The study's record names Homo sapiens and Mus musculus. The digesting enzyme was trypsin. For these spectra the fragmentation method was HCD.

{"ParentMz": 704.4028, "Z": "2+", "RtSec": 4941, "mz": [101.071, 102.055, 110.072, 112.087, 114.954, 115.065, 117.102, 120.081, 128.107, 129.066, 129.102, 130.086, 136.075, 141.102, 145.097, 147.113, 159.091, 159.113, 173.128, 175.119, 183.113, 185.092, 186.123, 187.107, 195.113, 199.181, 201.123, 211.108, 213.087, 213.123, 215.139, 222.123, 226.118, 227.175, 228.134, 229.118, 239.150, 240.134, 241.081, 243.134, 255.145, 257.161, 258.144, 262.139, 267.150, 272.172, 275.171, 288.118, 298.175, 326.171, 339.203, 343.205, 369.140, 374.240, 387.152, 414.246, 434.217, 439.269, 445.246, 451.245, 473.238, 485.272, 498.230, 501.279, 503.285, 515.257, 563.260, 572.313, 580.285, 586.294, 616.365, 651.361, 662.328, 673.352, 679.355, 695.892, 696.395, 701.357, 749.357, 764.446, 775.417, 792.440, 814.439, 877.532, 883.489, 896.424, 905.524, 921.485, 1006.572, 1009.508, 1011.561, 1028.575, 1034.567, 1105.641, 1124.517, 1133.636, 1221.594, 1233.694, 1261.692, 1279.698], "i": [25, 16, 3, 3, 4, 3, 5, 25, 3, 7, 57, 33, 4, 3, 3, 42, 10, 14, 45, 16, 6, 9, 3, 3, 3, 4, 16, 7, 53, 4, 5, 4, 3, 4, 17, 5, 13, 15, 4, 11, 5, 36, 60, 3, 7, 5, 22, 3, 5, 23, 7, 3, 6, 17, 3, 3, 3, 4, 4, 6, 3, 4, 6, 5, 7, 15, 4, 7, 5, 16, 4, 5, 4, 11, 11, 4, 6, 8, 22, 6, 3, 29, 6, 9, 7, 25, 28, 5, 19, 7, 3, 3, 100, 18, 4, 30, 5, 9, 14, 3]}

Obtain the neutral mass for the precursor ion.
Evaluating 2 × (m/z − 1.00728) gives 1406.791 Da.

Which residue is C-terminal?
Residue: lysine (K).

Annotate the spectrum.
101.071: Q immonium
102.055: E immonium
112.087: R-NH3 immonium
120.081: F immonium
129.102: y(1)-H2O
130.086: y(1)-NH3
147.113: y(1)
257.161: y(2)-H2O
258.144: y(2)-NH3
267.150: a(2)
275.171: y(2)
374.240: y(3)
434.217: b(3)-NH3
451.245: b(3)
485.272: y(4)-H2O
503.285: y(4)
563.260: b(4)-NH3
580.285: b(4)
616.365: y(5)
651.361: a(5)
662.328: b(5)-NH3
679.355: b(5)
695.892: precursor-NH3++
696.395: precursor-NH3++ 13C
764.446: a(6)
775.417: b(6)-NH3
792.440: b(6)
877.532: a(7)
905.524: b(7)
1006.572: a(8)
1034.567: b(8)
1105.641: a(9)
1133.636: b(9)
1233.694: a(10)
1261.692: b(10)

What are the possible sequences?
FFREVLLEVQK
Match probability: 99%